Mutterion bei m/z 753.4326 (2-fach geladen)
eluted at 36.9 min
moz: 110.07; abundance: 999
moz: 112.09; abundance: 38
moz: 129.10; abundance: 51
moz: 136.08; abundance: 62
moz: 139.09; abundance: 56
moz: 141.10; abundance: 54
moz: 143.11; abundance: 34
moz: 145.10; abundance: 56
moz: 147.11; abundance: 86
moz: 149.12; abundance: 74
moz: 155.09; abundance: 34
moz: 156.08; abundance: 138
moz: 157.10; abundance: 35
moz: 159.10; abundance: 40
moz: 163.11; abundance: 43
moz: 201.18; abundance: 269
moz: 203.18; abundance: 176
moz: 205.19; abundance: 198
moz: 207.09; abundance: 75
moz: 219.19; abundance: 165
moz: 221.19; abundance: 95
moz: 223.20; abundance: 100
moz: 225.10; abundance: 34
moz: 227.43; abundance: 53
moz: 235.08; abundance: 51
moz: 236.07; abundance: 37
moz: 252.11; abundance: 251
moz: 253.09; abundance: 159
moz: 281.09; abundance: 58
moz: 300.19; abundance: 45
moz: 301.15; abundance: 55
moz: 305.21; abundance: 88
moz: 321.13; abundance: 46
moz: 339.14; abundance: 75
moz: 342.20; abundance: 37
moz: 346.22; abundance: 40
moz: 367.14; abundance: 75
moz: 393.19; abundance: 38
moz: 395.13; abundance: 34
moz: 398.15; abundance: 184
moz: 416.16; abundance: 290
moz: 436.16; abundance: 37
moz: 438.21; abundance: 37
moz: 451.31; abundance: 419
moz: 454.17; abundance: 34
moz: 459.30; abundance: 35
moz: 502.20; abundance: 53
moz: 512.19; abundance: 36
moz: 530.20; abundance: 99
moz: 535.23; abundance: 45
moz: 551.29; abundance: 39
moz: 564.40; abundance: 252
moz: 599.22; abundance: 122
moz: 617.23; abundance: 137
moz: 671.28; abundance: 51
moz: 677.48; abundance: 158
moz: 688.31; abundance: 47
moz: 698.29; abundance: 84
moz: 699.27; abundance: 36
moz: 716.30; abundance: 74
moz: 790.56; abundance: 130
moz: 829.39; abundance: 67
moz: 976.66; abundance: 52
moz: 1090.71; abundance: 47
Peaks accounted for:
110.07	imm(H)
451.31	y1
416.16	b3
564.40	y2
252.11	int. HN
398.15	b3-H2O
253.09	int. DH
677.48	y3
617.23	b5
790.56	y4
599.22	b5-H2O
530.20	b4
698.29	b6-H2O
367.14	int. DHN
339.14	int. HNS
716.30	b6
829.39	b7
136.08	imm(Y)
301.15	int. NSV
502.20	a4
976.66	y6
1090.71	y7
688.31	a6
321.13	int. HNS-H2O
300.19	int. SVL
438.21	int. HNSV
512.19	b4-H2O
699.27	b6-NH3
225.10	int. DH-CO
Proposed peptide: YDHNSVLLIK(itraq8)
Estimated probability: 99%
Mods: an iTRAQ 8-plex tag on K10; Molecular formula: C62[13C]7H112N17[15N]O19; Theoretical neutral mass: 1504.8556 Da; Neutral mass: 1504.851 Da

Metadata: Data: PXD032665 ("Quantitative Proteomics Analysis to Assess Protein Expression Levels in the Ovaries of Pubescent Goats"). Biological source: Capra hircus. Experimental condition: strain: Anhui white goat; material: ovary; itraq mix: prepubertal and pubertal ovaries. Proteolysis was carried out with trypsin. Analysis was carried out on Q Exactive HF.